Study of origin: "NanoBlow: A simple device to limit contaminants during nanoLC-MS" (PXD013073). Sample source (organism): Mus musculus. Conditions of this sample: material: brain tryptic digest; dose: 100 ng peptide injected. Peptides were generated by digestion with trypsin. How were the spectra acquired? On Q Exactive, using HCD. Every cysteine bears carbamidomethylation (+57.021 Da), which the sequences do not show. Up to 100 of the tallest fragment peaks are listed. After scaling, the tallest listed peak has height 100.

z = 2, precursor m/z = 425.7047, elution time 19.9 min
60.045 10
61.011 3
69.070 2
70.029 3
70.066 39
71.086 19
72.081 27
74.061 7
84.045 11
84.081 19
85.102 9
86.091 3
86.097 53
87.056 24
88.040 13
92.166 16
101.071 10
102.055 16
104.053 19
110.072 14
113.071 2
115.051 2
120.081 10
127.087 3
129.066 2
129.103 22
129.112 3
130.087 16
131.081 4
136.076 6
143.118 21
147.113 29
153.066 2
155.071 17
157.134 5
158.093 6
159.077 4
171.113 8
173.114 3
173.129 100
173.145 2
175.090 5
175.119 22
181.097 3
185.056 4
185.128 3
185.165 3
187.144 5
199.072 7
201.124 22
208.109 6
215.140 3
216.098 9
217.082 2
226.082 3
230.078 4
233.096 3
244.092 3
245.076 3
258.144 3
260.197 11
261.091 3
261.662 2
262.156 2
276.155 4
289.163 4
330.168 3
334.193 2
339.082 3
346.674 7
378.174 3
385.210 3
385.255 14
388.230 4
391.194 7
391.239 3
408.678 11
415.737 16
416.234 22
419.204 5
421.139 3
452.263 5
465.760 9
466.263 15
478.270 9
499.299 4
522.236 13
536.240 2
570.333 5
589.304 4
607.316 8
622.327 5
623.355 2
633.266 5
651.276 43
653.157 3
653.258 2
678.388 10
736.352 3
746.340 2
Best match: NEESMLK
Estimated confidence: almost certain, 99%
Close rivals: none in contention
Theoretical neutral mass: 849.3902 Da
Backbone bonds with an ion: 6 of 6
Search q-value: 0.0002
Taxon: Mus musculus
Neutral mass: 849.395 Da
Order taken from the database: none
Fragment assignments: imm S (60.045); imm E-18 (84.045); imm K-17 (84.081); imm L/I (86.097); a1 (87.056); imm E (102.055); imm M (104.053); y1-18 (129.103); y1-17 (130.087); y1 (147.113); a2 (216.098); b2-18 (226.082); b2 (244.092); y2 (260.197); y3 (391.239); y4 (478.270); y5-18 (589.304); y5 (607.316); y6 (736.352)